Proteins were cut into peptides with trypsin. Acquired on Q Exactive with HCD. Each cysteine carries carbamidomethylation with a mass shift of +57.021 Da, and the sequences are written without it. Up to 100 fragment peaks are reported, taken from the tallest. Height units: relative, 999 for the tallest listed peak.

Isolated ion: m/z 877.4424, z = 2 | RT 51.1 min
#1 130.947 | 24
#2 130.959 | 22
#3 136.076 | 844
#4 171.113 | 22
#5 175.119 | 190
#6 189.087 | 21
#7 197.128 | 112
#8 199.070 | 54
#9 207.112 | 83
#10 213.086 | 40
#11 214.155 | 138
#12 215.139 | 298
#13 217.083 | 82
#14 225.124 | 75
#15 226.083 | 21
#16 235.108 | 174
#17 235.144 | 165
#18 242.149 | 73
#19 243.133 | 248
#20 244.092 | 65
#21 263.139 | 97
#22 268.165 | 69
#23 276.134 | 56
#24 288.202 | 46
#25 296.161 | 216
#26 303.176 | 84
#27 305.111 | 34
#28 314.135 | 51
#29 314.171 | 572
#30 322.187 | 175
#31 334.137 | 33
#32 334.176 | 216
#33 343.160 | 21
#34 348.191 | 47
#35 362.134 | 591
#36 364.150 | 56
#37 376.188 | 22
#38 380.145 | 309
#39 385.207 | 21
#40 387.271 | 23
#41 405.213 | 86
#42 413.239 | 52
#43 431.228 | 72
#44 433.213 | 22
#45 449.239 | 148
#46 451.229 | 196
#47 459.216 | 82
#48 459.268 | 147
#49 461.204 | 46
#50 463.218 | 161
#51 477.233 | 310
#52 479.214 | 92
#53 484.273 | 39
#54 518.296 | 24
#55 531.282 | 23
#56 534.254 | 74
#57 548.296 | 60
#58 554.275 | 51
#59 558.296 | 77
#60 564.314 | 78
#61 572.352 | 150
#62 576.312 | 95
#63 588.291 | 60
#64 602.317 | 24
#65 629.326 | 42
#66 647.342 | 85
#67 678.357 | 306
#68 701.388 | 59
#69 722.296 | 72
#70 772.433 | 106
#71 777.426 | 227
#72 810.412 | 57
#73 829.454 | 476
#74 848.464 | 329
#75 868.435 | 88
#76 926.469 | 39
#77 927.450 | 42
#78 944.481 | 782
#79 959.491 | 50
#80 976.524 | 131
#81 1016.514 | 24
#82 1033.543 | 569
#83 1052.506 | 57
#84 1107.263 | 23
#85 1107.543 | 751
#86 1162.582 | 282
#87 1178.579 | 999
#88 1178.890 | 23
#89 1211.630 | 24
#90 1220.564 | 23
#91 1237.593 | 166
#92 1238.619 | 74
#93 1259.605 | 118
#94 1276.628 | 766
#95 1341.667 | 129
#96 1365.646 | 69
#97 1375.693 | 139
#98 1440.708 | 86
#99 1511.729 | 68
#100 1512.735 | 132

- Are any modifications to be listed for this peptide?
  No modifications to list.

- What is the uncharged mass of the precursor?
  1752.870 Da; that is (m/z − 1.00728) times 2.

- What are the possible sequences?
  QIFQGQNQMYEVLR, probability 0.95

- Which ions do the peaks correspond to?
  175.12: y1
288.20: y2
387.27: y3
810.41: y6
1052.51: y8
1237.59: y10
1365.65: y11
1512.74: y12
242.15: b2
1162.58: y9-H2O
225.12: b2-NH3
1220.56: b10-H2O
214.16: a2
868.44: precursor-H2O^2+
136.08: imm Y